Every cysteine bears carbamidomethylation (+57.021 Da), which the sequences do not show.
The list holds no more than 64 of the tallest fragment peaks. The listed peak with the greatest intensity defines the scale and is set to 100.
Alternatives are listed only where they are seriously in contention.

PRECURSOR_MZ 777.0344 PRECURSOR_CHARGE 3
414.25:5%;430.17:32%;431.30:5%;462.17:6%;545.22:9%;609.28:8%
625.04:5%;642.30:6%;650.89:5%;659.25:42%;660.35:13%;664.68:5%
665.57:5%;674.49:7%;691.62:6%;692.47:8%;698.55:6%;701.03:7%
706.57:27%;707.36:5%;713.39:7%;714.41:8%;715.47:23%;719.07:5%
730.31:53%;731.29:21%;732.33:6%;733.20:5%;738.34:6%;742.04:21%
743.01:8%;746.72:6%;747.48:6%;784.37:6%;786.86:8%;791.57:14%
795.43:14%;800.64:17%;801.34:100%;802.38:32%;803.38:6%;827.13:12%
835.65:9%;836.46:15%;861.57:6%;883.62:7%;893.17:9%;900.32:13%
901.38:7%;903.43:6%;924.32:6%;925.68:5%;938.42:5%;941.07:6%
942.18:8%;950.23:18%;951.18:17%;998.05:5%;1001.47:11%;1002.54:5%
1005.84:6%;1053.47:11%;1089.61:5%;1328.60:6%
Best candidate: YHIVYFDDFQTVAANDPSAR (confidence 99%)
Modifications: none; Formula: C106H149N27O33; Bonds covered: 10 of 19; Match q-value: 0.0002; Protein's organism: Trypanosoma cruzi; Order not fixed by the main ion series: Y1-I3, V4-D7, F9-Q10, P17-R20
Fragment annotation:
414.25:5% <b_3>;430.17:32% <y_4>;431.30:5% <y_4+i>;462.17:6% <unassigned>;545.22:9% <y_5>;609.28:8% <unassigned>
625.04:5% <unassigned>;642.30:6% <y_6-17>;650.89:5% <unassigned>;659.25:42% <y_6>;660.35:13% <y_6+i>;664.68:5% <b_10^2>
665.57:5% <unassigned>;674.49:7% <unassigned>;691.62:6% <unassigned>;692.47:8% <unassigned>;698.55:6% <unassigned>;701.03:7% <unassigned>
706.57:27% <unassigned>;707.36:5% <unassigned>;713.39:7% <unassigned>;714.41:8% <unassigned>;715.47:23% <b_11^2>;719.07:5% <unassigned>
730.31:53% <y_7>;731.29:21% <y_7+i>;732.33:6% <unassigned>;733.20:5% <unassigned>;738.34:6% <unassigned>;742.04:21% <unassigned>
743.01:8% <unassigned>;746.72:6% <unassigned>;747.48:6% <unassigned>;784.37:6% <y_8-17>;786.86:8% <unassigned>;791.57:14% <b_13-18^2>
795.43:14% <a_6>;800.64:17% <b_13^2>;801.34:100% <y_8>;802.38:32% <y_8+i>;803.38:6% <unassigned>;827.13:12% <b_14-18^2 or y_15^2>
835.65:9% <unassigned>;836.46:15% <unassigned>;861.57:6% <unassigned>;883.62:7% <unassigned>;893.17:9% <b_15^2>;900.32:13% <y_9>
901.38:7% <y_9+i>;903.43:6% <unassigned>;924.32:6% <unassigned>;925.68:5% <unassigned>;938.42:5% <b_7>;941.07:6% <unassigned>
942.18:8% <unassigned>;950.23:18% <b_16^2 or y_17-17^2>;951.18:17% <unassigned>;998.05:5% <unassigned>;1001.47:11% <y_10>;1002.54:5% <y_10+i>
1005.84:6% <unassigned>;1053.47:11% <b_8>;1089.61:5% <unassigned>;1328.60:6% <b_10>

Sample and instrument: The sample material stems from Trypanosoma cruzi Dm28c. Sample details: strain: Dm28c; genotype: wild type. The proteins had been digested by trypsin. Measured on LTQ Orbitrap XL ETD. Fragment tolerance: 0.5 m/z.